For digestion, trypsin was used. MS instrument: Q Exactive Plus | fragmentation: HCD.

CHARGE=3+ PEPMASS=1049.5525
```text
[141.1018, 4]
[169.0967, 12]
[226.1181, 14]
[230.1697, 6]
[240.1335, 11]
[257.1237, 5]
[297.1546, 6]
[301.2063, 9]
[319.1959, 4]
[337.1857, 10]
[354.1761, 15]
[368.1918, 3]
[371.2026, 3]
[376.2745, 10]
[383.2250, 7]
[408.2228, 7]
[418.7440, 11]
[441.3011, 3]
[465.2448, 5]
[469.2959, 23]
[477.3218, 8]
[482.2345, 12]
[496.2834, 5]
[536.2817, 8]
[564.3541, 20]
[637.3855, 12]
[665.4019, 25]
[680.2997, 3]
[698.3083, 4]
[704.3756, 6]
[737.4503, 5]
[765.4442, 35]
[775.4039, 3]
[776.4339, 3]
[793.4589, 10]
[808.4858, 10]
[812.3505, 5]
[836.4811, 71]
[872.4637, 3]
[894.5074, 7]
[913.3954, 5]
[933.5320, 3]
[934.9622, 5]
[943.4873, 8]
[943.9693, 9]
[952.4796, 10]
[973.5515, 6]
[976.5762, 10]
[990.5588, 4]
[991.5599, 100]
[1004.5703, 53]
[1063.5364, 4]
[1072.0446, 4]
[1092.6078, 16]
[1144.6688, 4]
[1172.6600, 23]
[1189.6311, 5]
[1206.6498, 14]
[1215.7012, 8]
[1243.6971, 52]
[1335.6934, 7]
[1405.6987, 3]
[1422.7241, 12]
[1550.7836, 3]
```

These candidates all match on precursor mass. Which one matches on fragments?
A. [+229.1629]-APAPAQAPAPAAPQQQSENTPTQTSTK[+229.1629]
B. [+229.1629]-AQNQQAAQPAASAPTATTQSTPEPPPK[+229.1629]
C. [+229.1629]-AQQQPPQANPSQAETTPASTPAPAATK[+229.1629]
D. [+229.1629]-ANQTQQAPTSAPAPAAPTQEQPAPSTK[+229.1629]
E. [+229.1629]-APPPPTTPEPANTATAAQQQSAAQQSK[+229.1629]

A ([+229.1629]-APAPAQAPAPAAPQQQSENTPTQTSTK[+229.1629]). b and y ions matched in the spectrum: 24 for A, 2 for B, 3 for C, 4 for D and 2 for E.

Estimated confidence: near certain, 99%
Peak labels:
991.5599: y7
836.4811: b7
1004.5703: b9
1243.6971: b12
765.4442: b6
665.4019: y4
469.2959: b3
1172.6600: b11
564.3541: y3
1092.6078: y8
354.1761: int(PQQ)
1206.6498: y9
226.1181: int(PQ)
169.0967: int(PA)
1422.7241: y11
637.3855: b5
482.2345: int(PQQQ)
240.1335: int(APA)
952.4796: y15^2
337.1857: int(PAPA)
376.2745: y1
793.4589: y5
976.5762: a9
808.4858: a7
943.9693: y15-17^2
301.2063: b1
477.3218: y2
1215.7012: a12
536.2817: int(PAPAQA)
894.5074: y6
408.2228: int(PAPAA)
1335.6934: y10
297.1546: int(PAQ)
230.1697: intact tag
973.5515: y7-18
465.2448: int(PAPAQ)
496.2834: y7^2
737.4503: a6
1189.6311: y9-17
257.1237: int(QQ)
1144.6688: a11
1072.0446: y18^2
698.3083: int(PQQQSE)
141.1018: int(PA-28)
1063.5364: y18-17^2
1550.7836: y12
776.4339: y5-17
368.1918: int(APAQ)
933.5320: b8
1405.6987: y11-17
441.3011: a3